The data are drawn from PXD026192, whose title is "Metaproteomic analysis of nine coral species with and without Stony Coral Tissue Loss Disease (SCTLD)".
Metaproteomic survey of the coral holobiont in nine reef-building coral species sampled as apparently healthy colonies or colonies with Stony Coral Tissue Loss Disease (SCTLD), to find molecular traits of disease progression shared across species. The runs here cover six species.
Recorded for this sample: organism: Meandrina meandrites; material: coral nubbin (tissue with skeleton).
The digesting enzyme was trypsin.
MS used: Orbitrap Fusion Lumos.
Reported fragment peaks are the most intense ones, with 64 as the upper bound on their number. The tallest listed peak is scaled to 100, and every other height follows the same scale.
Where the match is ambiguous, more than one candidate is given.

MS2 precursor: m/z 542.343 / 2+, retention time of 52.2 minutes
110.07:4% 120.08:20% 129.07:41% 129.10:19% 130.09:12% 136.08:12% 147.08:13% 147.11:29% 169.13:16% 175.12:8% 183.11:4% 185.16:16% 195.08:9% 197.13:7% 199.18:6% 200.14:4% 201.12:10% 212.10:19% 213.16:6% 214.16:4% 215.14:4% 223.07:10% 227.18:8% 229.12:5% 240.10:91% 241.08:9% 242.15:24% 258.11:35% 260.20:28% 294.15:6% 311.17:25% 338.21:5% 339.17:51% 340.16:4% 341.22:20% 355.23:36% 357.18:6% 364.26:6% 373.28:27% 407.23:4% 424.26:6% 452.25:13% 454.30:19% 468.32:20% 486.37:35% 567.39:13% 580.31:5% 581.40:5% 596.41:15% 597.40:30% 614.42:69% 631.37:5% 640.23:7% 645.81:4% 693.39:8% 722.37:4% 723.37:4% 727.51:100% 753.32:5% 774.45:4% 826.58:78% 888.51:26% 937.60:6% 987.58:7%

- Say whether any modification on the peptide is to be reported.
  No modifications to list.

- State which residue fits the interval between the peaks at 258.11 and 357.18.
  Observed difference: 99.07. Matching residue: valine (V). Residue mass: 99.07.

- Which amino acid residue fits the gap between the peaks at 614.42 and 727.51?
  Measured gap 113.09 versus residue mass 113.08: a match to leucine or isoleucine (L/I).

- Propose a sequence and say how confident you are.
  EQVIQLLLK (very high, 99%)

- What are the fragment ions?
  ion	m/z
y1	147.11
y2	260.20
y3	373.28
y4	486.37
y5	614.42
y6	727.51
y6^2	364.26
y7	826.58
b2	258.11
b3	357.18
y1-H2O	129.10
y1-NH3	130.09
y5-NH3	597.40
y8-NH3	937.60
b2-H2O	240.10
b2-NH3	241.08
b3-H2O	339.17
b4-H2O	452.25
b5-H2O	580.31
b6-H2O	693.39
int. VI-CO	185.16
int. LL-CO	199.18
int. VI	213.16
int. IQ-CO	214.16
int. LL	227.18
int. IQ	242.15
int. QVI	341.22
int. IQL	355.23
int. VIQL	454.30
int. IQLL	468.32

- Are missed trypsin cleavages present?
  Missed cleavages: none.

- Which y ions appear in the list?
  y1, y2, y3, y4, y5, y6 and y7.

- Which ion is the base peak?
  Assignment for m/z 727.51: y6, i.e. the last 6 residues (IQLLLK), charge 1+.